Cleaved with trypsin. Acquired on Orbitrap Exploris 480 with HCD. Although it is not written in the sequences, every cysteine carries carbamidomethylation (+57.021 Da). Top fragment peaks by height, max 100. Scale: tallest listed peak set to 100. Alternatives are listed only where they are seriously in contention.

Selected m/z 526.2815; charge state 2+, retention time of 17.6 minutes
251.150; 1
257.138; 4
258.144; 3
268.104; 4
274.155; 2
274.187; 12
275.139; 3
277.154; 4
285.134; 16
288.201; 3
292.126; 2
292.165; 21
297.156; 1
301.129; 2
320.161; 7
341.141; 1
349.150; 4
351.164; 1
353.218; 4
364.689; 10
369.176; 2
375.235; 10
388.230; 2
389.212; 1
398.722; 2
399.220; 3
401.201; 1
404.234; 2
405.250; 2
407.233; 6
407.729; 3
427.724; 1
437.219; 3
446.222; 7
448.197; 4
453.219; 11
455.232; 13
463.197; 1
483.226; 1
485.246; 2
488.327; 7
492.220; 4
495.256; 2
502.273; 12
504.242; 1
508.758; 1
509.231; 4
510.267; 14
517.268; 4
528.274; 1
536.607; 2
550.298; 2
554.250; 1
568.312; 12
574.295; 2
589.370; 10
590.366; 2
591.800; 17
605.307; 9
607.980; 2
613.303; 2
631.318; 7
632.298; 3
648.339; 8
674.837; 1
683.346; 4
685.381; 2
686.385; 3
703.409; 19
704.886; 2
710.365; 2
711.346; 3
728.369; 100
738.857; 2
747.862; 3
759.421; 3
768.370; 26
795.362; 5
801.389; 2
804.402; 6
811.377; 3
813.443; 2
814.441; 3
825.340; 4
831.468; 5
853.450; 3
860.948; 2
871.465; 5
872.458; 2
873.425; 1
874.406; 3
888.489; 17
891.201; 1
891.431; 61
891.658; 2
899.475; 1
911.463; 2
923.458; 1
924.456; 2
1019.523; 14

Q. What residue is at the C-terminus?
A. It is arginine (R).

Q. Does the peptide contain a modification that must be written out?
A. No modifications to list.

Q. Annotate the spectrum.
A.
- 288.201: y(2)
- 375.235: y(3)
- 589.370: y(5)
- 703.409: y(6)
- 831.468: y(7)
- 888.489: y(8)
- 349.150: b(3)
- 463.197: b(4)
- 686.385: y(6)-NH3
- 814.441: y(7)-NH3
- 407.233: y(7)-H2O 2+
- 871.465: y(8)-NH3

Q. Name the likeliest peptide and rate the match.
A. YGQNTLSLR, 99%

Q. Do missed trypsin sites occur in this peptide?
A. None were missed.

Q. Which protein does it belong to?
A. DUF1015 domain-containing protein (MXAN_4133, Q1D4W5), residues 156 to 164.

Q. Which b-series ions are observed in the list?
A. b3 and b4.